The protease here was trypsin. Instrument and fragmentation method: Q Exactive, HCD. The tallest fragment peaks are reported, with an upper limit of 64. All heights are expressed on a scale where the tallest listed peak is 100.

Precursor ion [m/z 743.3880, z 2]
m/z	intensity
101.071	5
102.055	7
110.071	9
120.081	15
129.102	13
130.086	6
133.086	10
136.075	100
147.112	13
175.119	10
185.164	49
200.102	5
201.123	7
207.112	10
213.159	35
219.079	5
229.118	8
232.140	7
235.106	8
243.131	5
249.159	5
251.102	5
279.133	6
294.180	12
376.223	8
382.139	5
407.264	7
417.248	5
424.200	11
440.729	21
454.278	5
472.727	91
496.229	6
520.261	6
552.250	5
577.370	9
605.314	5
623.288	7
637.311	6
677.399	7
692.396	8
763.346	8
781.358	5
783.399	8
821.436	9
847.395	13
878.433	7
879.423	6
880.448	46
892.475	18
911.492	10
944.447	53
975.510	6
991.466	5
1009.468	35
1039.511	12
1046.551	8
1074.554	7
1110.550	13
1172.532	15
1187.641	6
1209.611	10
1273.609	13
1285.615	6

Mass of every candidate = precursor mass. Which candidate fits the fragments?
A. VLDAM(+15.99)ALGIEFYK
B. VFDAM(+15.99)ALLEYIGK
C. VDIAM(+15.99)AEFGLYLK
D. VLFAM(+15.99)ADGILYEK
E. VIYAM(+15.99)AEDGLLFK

VIYAM(+15.99)AEDGLLFK, labeled E.

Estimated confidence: high
Ions assigned:
immonium E	102.06
immonium F	120.08
y1-H2O	129.10
y1-NH3	130.09
immonium Y	136.08
y1	147.11
a2	185.16
b2	213.16
y2	294.18
b3	376.22
internal-YAM(+15.99)	382.14
y3	407.26
y9^2	520.26
y5	577.37
y11-CH4SO^2	605.31
y11^2	637.31
y6	692.40
y7	821.44
y8	892.48
y9-CH4SO	975.51
y9	1039.51
y10-CH4SO	1046.55
y10	1110.55
y11-CH4SO	1209.61
y11	1273.61